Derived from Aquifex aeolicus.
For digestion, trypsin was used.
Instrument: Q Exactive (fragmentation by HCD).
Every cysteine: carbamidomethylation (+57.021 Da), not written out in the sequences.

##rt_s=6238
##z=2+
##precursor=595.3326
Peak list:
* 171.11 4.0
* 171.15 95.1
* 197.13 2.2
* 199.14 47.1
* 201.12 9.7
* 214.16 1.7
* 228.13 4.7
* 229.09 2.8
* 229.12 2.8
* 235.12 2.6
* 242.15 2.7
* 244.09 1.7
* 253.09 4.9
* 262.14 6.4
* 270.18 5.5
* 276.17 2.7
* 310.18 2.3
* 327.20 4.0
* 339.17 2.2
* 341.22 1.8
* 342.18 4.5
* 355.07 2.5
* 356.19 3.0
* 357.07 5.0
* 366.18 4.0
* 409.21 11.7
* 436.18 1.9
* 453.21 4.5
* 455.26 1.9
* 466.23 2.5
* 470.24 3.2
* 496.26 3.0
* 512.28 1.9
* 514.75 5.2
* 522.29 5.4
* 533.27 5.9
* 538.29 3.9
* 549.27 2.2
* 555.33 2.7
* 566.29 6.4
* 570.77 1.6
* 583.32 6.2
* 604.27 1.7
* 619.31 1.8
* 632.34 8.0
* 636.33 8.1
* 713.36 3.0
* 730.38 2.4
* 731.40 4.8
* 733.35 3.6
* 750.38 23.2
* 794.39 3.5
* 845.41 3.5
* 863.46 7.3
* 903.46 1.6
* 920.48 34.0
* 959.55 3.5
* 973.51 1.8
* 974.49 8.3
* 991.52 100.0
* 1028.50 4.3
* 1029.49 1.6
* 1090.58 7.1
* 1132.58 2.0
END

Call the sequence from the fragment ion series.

The precursor ion at m/z 595.3326 carries charge 2+, so its neutral mass is 1188.651 Da.

y ladder as read from the C-terminus, with water plus a proton (19.018) as the base:
y2 262.14: +243.12 = a mass that would fit D + K, or R + S
y3 409.21: +147.07 = F
y4 522.29: +113.08 = L/I
y5 636.33: +114.04 = N
y6 750.38: +114.05 = N
y7 863.46: +113.08 = L/I
y8 920.48: +57.02 = G
y9 991.52: +71.04 = A
y10 1090.58: +99.06 = V
The gap from the last y ion to the whole peptide (MH+) is 99.08, which corresponds to V

Stepping through the b ions from the N-terminus, beginning from a proton (1.007):
b2 199.14: +198.13 = possibly V + V
b3 270.18: +71.04 = A
b4 327.20: +57.02 = G

Reading, N- to C-terminus: VVAGLNNLF[243.12] (unresolved stretches are given as masses). Leu and Ile weigh the same, so both are written L.

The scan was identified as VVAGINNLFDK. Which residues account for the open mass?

Gap 243.12 -> DK (243.122)
Its calculated mass is 1188.650 Da, and the precursor gives 1188.651.

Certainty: 99%
Peak annotations: [(171.11, "VA internal"), (171.15, "a2"), (199.14, "b2"), (228.13, "IN internal"), (229.09, "NN internal"), (242.15, "AGI internal"), (262.14, "y2"), (270.18, "b3"), (327.20, "b4"), (341.22, "VAGI internal"), (342.18, "INN internal"), (356.19, "AGIN internal"), (409.21, "y3"), (455.26, "INNL internal"), (496.26, "y9++"), (522.29, "y4"), (619.31, "y5-NH3"), (636.33, "y5"), (733.35, "y6-NH3"), (750.38, "y6"), (863.46, "y7"), (903.46, "y8-NH3"), (920.48, "y8"), (973.51, "y9-H2O"), (974.49, "y9-NH3"), (991.52, "y9"), (1090.58, "y10")]